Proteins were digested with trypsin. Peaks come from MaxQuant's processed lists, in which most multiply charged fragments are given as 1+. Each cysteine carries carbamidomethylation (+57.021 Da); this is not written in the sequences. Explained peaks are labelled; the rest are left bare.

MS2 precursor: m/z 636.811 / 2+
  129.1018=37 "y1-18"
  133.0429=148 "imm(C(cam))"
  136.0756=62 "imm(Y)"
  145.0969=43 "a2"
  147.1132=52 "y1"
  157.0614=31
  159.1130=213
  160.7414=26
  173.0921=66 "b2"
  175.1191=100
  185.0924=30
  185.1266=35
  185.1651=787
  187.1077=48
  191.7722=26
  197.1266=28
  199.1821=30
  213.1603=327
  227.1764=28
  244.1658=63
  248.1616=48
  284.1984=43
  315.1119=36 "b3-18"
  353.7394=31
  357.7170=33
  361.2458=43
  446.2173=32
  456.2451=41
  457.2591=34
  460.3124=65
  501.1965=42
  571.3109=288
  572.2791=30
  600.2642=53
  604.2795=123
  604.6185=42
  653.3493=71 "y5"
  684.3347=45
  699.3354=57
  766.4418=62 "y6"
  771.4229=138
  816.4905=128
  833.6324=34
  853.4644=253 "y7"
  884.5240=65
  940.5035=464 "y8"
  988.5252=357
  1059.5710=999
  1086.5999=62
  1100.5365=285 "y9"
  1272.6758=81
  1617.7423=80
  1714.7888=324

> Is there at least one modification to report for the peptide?
Modifications to report: none.

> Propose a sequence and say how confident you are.
1. ATCSSLTELYK 0.99